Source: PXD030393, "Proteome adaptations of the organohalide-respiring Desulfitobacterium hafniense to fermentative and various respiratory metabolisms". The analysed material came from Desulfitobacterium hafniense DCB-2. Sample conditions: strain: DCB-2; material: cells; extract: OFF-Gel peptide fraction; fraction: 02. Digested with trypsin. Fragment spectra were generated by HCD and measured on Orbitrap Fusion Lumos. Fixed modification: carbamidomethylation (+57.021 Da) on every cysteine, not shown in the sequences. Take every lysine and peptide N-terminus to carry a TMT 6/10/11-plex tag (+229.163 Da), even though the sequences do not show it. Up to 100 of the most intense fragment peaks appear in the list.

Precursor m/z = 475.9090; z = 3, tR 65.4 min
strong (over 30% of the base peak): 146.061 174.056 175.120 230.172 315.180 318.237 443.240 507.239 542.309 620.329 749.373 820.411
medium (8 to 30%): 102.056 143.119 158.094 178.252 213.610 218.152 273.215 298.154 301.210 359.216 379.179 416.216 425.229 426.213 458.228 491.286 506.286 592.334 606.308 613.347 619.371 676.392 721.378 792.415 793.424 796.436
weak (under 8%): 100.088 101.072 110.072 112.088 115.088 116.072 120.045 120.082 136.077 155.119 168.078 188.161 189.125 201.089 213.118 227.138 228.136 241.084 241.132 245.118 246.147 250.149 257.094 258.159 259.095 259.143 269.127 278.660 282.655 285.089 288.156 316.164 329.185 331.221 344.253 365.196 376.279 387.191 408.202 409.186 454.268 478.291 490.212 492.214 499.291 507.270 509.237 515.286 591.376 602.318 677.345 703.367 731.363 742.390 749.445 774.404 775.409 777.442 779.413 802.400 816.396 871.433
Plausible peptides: {"AW(+3.99)EEAVQGM(+15.99)R": 0.90}
Modified residues: oxidation to kynurenine on W2 and oxidation on M9 | Molecular formula: C57[13C]4H97N16[15N]O20S | Intensity explained: 54% | Bond coverage: 8 of 9 | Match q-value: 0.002 | Observed mass: 1424.705 Da
Assigned peaks: y1 at 175.12 | y3 at 379.18 | y4 at 507.24 | y5 at 606.31 | y6 at 677.35 | b1 at 301.21 | b2 at 491.29 | b3 at 620.33 | b4 at 749.37 | b5 at 820.41 | y1-NH3 at 158.09 | y2-CH4SO at 258.16 | y3-CH4SO at 315.18 | y4-CH4SO at 443.24 | y4-NH3 at 490.21 | y5-CH4SO at 542.31 | y6-CH4SO at 613.35 | y7-CH4SO at 742.39 | y8-CH4SO at 871.43 | b3-H2O at 602.32 | b4-H2O at 731.36 | b5-H2O at 802.40 | a1 at 273.22 | a3 at 592.33 | a4 at 721.38 | a5 at 792.42 | Imm-Q at 101.07 | Imm-E at 102.06 | Imm-R-NH3 at 112.09 | intact tag at 230.17